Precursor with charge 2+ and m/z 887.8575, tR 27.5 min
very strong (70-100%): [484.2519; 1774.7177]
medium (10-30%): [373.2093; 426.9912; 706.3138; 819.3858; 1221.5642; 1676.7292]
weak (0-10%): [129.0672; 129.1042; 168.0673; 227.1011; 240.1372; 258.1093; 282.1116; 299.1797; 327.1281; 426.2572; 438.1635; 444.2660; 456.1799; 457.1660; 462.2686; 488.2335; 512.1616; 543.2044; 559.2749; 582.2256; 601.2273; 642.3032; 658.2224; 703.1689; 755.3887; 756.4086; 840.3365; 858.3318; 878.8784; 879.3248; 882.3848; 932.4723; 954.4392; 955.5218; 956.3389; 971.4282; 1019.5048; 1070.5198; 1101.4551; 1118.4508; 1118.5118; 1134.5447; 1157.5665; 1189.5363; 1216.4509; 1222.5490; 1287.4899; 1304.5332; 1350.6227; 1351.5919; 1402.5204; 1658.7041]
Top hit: GAES(+79.97)ESDSILM(+15.99)ADPEK
Assignment confidence: 0.99
Mods: phosphorylation on S4 and oxidation on M11
Formula: C68H112N17O34PS
Calculated mass: 1773.7016 Da
Precursor mass error: -0.6 ppm
Matched intensity: 59%
Bonds covered: 12 of 15
Precursor neutral mass: 1773.700 Da
Residues whose order the peaks leave open: G1-A2, P14-K16
Explained peaks:
- b_2, 129.0672
- y_1-18, 129.1042
- b_3, 258.1093
- b_4-98, 327.1281
- y_3, 373.2093
- b_5-98, 456.1799
- y_4, 488.2335
- b_6-98, 543.2044
- y_5, 559.2749
- b_7-98, 658.2224
- y_6, 706.3138
- y_7, 819.3858
- b_9-98, 858.3318
- y_8, 932.4723
- b_9, 956.3389
- b_10-98, 971.4282
- y_9, 1019.5048
- b_11-98, 1118.4508
- y_10, 1134.5447
- b_11, 1216.4509
- y_11, 1221.5642
- b_12, 1287.4899
- b_13-98, 1304.5332
- y_12, 1350.6227
- b_13, 1402.5204
- parent, 1774.7177

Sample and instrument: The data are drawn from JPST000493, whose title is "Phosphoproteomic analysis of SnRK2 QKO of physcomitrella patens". Enzyme: trypsin. Data were collected on TripleTOF 5600.